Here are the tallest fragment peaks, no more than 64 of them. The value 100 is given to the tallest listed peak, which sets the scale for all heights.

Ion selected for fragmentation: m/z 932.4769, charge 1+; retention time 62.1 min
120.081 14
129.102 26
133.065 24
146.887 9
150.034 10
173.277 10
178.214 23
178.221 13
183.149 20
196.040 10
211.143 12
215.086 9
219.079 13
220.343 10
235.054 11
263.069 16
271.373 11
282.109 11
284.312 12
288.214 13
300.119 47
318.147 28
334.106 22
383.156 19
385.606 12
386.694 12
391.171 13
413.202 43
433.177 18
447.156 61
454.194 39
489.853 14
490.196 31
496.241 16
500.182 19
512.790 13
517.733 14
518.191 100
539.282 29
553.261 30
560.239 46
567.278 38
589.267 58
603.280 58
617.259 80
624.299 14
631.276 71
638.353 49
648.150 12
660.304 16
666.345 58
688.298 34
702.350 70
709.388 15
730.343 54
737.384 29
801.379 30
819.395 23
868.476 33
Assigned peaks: [(183.149, "a2"), (211.143, "b2"), (413.202, "b4"), (496.241, "b5-CH4SO"), (560.239, "b5"), (567.278, "b6-CH4SO"), (603.280, "a6"), (631.276, "b6"), (666.345, "b7-CH4SO"), (702.350, "a7"), (730.343, "b7"), (737.384, "b8-CH4SO"), (801.379, "b8"), (819.395, "y8"), (868.476, "precursor-CH4SO")]
Top hit: LPSDM(ox)AVAL
Estimated confidence: 60%
Other possibilities: PSDM(ox)AVALL [40%]
Precursor neutral mass: 931.470 Da

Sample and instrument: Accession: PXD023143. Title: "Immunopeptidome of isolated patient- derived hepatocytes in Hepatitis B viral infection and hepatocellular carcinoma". Organism of origin: Homo sapiens. Was there a digestion step? No, the peptides were measured without protease treatment. The measurements used Orbitrap Fusion Lumos as the mass spectrometer and HCD for fragmentation.